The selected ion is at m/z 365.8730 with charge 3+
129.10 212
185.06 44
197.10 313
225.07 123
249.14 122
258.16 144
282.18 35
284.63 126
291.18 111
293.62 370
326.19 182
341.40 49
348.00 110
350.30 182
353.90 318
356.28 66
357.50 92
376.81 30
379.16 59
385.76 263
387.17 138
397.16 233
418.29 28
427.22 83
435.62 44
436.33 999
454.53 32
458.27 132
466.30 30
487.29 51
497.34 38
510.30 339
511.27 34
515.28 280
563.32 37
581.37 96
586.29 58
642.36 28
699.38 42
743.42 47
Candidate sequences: {"[+27.9949]-TKSGLTGYIK": "doubtful"}
Neutral mass: 1094.597 Da
Peaks accounted for: y1-H2O at 129.10, b5-H2O++ at 249.14, b2 or b5++ at 258.16, y5-H2O++ at 282.18, y5++ at 291.18, y6++ at 348.00, b9-H2O++ at 466.30, b5-H2O at 497.34, b5 at 515.28, y5-H2O at 563.32, y5 at 581.37

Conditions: Source species: Homo sapiens. The study examines how acetylation of the autophagy adaptor p62 supports base excision repair through interaction with APE1. Proteins interacting with Flag-tagged acetylation-mimic p62 (K264Q) were purified from human cells and identified by LC-MS/MS. The sample: material: cells; genotype: Flag-p62 K264Q (acetylation-mimic) expression; treatment: pull-down bait Flag-p62-K264Q; extract: Flag-M2 affinity purification. enzyme=trypsin. Instrument: LTQ Orbitrap Elite, CID. Fragment m/z values are accurate only to about 0.5.